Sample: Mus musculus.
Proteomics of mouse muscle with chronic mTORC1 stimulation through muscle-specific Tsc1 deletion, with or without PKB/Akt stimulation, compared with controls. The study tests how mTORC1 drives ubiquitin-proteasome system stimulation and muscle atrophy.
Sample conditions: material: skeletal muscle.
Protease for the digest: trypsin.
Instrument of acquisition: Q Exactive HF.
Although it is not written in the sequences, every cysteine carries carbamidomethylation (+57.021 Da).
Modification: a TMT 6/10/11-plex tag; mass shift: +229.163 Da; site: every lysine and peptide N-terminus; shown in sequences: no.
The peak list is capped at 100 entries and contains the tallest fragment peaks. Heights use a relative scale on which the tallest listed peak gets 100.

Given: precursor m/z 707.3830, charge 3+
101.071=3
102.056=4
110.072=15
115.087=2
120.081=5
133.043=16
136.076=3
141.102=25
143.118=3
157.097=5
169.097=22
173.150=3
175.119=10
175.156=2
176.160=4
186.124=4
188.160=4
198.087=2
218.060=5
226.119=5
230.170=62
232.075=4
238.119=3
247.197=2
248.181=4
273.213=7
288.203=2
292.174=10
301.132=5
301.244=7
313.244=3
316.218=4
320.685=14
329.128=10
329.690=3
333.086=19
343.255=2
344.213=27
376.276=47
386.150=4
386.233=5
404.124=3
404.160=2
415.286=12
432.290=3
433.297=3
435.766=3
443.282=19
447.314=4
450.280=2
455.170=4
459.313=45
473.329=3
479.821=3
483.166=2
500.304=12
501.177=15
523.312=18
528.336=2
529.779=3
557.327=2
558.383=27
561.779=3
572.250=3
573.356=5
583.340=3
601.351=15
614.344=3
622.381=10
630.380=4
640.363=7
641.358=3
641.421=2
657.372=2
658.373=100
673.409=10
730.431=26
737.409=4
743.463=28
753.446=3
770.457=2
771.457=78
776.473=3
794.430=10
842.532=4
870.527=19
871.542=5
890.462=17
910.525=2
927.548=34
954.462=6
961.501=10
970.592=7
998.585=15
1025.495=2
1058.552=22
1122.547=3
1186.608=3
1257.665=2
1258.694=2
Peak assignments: 133.043 [immonium C(cam)]; 141.102 [internal-AP-CO]; 157.097 [internal-VG]; 169.097 [internal-AP]; 218.060 [internal-CG]; 226.119 [internal-GAP]; 230.170 [tag ion]; 232.075 [internal-AC]; 316.218 [a1]; 329.128 [internal-PAC]; 333.086 [internal-CGD]; 344.213 [b1]; 376.276 [y1]; 386.150 [internal-PACG]; 404.124 [internal-ACGD]; 415.286 [a2]; 443.282 [b2]; 459.313 [y2-CH4SO]; 500.304 [b3]; 501.177 [internal-PACGD]; 523.312 [y2]; 529.779 [y8-CH4SO++]; 558.383 [y3-CH4SO]; 561.779 [y8++]; 573.356 [a4]; 583.340 [b4-H2O]; 601.351 [b4]; 622.381 [y3]; 630.380 [a5]; 640.363 [b5-H2O]; 658.373 [b5]; 673.409 [y4-CH4SO]; 730.431 [y5-CH4SO]; 737.409 [y4]; 743.463 [a6]; 753.446 [b6-H2O]; 771.457 [b6]; 794.430 [y5]; 842.532 [a7]; 870.527 [b7]; 890.462 [y6-CH4SO]; 910.525 [b8-NH3]; 927.548 [b8]; 954.462 [y6]; 961.501 [y7-CH4SO]; 970.592 [a9]; 998.585 [b9]; 1025.495 [y7]; 1058.552 [y8-CH4SO]; 1122.547 [y8]; 1186.608 [y10-CH4SO]
Shortlist:
- NVGTGLVGAPACGDVM(ox)K (99%)
Modified residues: oxidation on M16
Monoisotopic mass: 2119.1171 Da
Mass error: +4.7 ppm
Share of listed intensity explained: 82%
Bonds covered: 16 of 16
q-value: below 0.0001
Source protein: Iron-sulfur cluster assembly enzyme ISCU (Iscu, Q9D7P6)
Precursor neutral mass: 2119.127 Da
Residues the ladder does not order: none